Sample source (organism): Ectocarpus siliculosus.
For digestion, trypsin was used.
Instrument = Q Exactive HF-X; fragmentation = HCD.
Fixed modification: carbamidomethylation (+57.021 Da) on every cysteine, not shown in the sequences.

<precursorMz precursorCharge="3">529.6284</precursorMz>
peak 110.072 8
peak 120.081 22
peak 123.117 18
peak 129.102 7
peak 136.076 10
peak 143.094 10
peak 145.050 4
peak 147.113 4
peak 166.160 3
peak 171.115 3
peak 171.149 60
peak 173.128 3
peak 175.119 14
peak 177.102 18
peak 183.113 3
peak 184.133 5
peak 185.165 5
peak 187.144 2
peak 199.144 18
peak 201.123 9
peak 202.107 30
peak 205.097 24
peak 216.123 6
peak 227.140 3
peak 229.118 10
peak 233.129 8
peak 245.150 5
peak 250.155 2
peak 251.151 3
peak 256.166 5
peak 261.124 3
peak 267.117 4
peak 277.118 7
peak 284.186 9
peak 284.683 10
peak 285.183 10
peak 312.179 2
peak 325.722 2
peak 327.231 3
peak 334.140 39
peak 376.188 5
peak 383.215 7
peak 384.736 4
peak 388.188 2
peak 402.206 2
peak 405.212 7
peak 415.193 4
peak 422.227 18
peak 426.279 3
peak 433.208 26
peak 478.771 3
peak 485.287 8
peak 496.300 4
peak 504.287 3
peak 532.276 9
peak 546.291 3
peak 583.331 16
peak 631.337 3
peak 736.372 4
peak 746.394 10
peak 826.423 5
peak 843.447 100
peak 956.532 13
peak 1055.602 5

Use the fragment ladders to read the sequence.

Given a precursor m/z of 529.6284 and a charge of 3+, the neutral mass equals 1585.863 Da.

The y ladder begins at 19.018 (water plus a proton) and is read from the C-terminus:
y1 175.119: +156.101 = R
y2 312.179: +137.060 = H
y3 383.215: +71.036 = A
y4 496.300: +113.085 = L/I
y5 583.331: +87.031 = S
y6 746.394: +163.063 = Y
y7 843.447: +97.053 = P
y8 956.532: +113.085 = L/I
y9 1055.602: +99.070 = V
Beyond the last y ion, up to the whole peptide (MH+): 531.27 = unidentified residues

b ladder, read from the N-terminal end, beginning with a proton (1.007):
b2 199.144: +198.137 = possibly V + V
b3 256.166: +57.022 = G
b5 532.276: +276.110 = possibly E + F (order not shown)

Sequence with mass gaps: <gap 198.137>G<gap 276.110>VLPYSLAHR. Any L could be I.

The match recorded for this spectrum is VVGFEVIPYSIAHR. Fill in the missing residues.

VV accounts for the 198.137 gap (calc. 198.137).
FE accounts for the 276.110 gap (calc. 276.111).
The peptide's calculated mass is 1585.862 Da.

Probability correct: 0.99
Assigned peaks: 110.072 [H immonium] | 120.081 [F immonium] | 136.076 [Y immonium] | 171.149 [a2] | 173.128 [int(SI-CO)] | 175.119 [y1] | 177.102 [int(GF-CO)] | 183.113 [int(SI-H2O)] | 199.144 [b2] | 201.123 [int(SI)] | 205.097 [int(GF)] | 229.118 [int(EV)] | 233.129 [int(PY-CO)] | 256.166 [b3] | 261.124 [int(PY)] | 277.118 [int(FE)] | 312.179 [y2] | 334.140 [int(GFE)] | 376.188 [int(FEV)] | 383.215 [y3] | 422.227 [y7^2] | 433.208 [int(VGFE)] | 478.771 [y8^2] | 496.300 [y4] | 532.276 [b5] | 583.331 [y5] | 746.394 [y6] | 826.423 [y7-NH3] | 843.447 [y7] | 956.532 [y8] | 1055.602 [y9]